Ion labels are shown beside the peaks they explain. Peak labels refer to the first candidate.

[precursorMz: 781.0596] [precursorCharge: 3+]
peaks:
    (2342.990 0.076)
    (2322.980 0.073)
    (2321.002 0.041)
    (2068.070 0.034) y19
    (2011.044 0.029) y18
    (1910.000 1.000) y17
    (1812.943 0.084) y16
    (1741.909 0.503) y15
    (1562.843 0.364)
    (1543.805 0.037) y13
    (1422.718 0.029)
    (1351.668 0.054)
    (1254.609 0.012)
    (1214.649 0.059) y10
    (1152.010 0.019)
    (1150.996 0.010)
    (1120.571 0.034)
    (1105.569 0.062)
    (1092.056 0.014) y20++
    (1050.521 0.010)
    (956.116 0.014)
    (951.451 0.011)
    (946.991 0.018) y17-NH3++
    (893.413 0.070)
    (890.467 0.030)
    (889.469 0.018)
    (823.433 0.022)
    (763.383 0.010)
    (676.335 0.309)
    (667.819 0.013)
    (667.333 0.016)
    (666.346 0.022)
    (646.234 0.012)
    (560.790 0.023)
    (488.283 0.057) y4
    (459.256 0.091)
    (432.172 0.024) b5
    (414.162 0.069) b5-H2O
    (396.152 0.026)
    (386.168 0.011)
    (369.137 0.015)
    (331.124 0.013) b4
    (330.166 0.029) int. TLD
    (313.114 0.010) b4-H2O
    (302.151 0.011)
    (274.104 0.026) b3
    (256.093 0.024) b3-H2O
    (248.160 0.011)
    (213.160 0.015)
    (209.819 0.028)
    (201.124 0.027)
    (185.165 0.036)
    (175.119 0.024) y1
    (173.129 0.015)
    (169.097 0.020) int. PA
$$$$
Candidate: GTDGTPAPTTLDVQDRIDAIER, 90%
Modifications: none; Chemical formula: C97H161N29O38; Calculated mass: 2340.1557 Da; Precursor error: +0.5 ppm; Cleavages seen: 10 of 21; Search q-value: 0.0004; Precursor neutral mass: 2340.157 Da; Residues the ladder does not order: G1-T2, P8-T9, T10-D12, V13-D18, A19-E21

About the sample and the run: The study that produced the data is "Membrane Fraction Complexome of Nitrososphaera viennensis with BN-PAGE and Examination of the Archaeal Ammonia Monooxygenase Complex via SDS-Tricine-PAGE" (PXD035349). Organism(s): Nitrososphaera viennensis EN76. The sample: strain: EN76; material: membrane fraction; medium: freshwater medium with ammonium chloride and pyruvate; setting: continuous bioreactor culture; extract: n-dodecyl-beta-D-maltoside solubilised membrane proteins, gel bands. Proteolytic enzyme: trypsin. Mass spectrometer used: Q Exactive HF. Peaks come from MaxQuant's processed lists, in which most multiply charged fragments are given as 1+.